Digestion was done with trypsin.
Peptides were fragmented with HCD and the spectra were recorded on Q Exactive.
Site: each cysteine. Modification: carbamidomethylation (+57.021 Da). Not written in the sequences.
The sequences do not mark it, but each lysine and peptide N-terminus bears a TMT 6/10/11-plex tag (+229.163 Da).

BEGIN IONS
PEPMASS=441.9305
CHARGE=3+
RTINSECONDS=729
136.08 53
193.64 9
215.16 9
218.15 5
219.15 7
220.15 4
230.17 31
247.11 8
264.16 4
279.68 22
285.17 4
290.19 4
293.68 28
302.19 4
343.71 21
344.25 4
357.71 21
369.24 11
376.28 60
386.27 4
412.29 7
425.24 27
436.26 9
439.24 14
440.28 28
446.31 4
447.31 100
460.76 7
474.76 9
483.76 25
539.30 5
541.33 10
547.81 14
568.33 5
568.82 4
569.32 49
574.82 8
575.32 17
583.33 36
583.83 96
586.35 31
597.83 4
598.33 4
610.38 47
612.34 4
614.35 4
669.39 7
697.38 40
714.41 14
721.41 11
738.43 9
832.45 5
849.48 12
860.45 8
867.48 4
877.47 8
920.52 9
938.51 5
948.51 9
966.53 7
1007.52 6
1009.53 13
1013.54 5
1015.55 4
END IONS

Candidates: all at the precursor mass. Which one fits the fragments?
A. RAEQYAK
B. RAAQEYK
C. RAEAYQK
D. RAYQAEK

RAEQYAK, labeled A. Number of matched b and y ions: 16 for A, 7 for B, 10 for C and 7 for D.

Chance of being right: 0.99
Fragment annotation: 376.28 -> y1 +K | 447.31 -> y2 +A | 610.38 -> y3 +Y | 738.43 -> y4 +Q | 867.48 -> y5 +E | 938.51 -> y6 +A | 386.27 -> b1 +R | 193.64 -> b1(2+) | 586.35 -> b3 +AE | 293.68 -> b3(2+) | 714.41 -> b4 +Q | 357.71 -> b4(2+) | 877.47 -> b5 +Y | 439.24 -> b5(2+) | 948.51 -> b6 +A | 474.76 -> b6(2+) | 721.41 -> y4-NH3 | 460.76 -> y6-H2O(2+) | 440.28 -> b2-NH3 | 220.15 -> b2-H2O(2+) | 568.33 -> b3-H2O | 569.32 -> b3-NH3 | 285.17 -> b3-NH3(2+) | 697.38 -> b4-NH3 | 860.45 -> b5-NH3 | 849.48 -> a5 | 920.52 -> a6 | 436.26 -> p-NH3(3+) | 136.08 -> immonium Y | 230.17 -> cleaved tag